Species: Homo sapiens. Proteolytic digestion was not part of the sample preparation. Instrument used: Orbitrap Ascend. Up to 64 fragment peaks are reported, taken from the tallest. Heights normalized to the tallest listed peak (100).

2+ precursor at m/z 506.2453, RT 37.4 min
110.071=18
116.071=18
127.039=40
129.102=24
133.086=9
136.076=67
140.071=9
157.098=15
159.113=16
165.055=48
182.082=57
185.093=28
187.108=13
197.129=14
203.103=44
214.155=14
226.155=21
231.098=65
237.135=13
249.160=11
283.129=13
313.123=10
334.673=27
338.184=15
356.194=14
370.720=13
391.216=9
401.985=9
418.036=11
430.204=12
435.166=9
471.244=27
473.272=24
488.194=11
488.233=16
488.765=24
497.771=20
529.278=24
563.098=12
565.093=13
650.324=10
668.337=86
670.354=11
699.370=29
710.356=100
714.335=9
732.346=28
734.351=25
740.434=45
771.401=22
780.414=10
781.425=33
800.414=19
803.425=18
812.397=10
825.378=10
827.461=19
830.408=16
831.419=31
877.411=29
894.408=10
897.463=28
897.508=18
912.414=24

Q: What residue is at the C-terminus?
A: It is tyrosine (Y).

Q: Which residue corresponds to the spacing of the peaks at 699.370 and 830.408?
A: Peak-to-peak difference 131.038; matches methionine (M), residue mass 131.040.

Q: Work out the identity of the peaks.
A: 136.076 = Imm-Y; 159.113 = a2; 182.082 = y1; 187.108 = b2; 313.123 = y2; 529.278 = internal PKATM; 699.370 = b7; 710.356 = y6; 812.397 = b8-18; 825.378 = y7; 830.408 = b8; 894.408 = y8-18; 912.414 = y8

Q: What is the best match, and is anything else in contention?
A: VSDPKATMY, probability 0.99